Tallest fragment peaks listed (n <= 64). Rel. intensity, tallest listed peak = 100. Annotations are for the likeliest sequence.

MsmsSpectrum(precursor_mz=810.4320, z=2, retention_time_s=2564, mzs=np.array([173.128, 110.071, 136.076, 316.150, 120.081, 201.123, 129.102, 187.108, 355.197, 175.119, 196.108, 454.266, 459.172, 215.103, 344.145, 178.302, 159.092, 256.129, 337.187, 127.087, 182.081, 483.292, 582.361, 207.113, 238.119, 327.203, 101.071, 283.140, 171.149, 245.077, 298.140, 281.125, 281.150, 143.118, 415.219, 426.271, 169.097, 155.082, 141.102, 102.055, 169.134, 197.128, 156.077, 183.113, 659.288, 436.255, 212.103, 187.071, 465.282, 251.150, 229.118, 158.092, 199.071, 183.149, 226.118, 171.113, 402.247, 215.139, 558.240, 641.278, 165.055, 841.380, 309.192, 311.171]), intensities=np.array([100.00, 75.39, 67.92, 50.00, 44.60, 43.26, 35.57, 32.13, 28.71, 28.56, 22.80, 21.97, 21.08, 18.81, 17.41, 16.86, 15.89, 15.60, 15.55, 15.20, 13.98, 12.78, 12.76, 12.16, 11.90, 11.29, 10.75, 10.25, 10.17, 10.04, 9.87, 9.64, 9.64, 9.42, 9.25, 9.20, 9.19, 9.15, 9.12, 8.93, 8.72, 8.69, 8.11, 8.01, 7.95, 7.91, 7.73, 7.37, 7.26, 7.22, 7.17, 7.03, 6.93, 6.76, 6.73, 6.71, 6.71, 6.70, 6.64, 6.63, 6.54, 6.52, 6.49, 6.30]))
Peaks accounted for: immonium E at 102.06; immonium Y at 136.08; a2+ at 173.13; y1+ at 182.08; b2-H2O+ at 183.11; b2+ at 201.12; internal PGT-H2O at 238.12; internal PGT at 256.13; y2+ at 281.15; b3-H2O+ at 298.14; b3+ at 316.15; internal DVE at 344.15; internal PGTV at 355.20; b4+ at 415.22; internal PGTVV at 454.27; internal DVED at 459.17; b6-H2O+ at 641.28; b6+ at 659.29
Proposed peptides:
1. TVDVEDVKPGTVVVY (70%)

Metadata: The sample material stems from Scylla paramamosain. Protein cleavage by trypsin. These are HCD spectra acquired on Orbitrap Fusion Lumos.